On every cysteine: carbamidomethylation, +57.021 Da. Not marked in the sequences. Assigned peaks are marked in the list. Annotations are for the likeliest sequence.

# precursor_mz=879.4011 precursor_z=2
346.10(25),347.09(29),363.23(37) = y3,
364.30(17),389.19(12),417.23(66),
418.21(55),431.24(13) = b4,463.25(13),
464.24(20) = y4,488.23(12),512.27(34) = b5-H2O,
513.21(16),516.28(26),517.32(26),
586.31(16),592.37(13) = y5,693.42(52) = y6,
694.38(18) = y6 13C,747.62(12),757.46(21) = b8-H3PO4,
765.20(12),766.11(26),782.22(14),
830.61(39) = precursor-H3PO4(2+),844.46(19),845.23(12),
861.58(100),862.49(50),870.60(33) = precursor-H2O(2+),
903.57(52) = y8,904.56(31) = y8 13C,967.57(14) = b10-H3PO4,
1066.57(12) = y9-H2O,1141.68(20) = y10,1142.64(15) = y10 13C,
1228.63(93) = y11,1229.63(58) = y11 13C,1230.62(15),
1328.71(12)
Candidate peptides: {"NSQTVSGT[Phospho]PITQTESK": "98%"}
Modified residues: phosphorylation on T8
Calculated monoisotopic mass: 1756.7880 Da
Matched intensity: 49%
Bond coverage: 8 of 15
Order not shown by the fragments: N1-T4, G7-T8, P9-I10, E14-K16

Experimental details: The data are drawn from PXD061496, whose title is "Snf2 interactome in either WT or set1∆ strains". Source organism: Saccharomyces cerevisiae. Experimental condition: material: Snf2-GFP affinity purification; extract: GFP nanobody pull-down, in-gel trypsin digest. The sample was digested using trypsin. The peptides were measured on Orbitrap Fusion. Expect fragment mass errors of up to 0.5 m/z.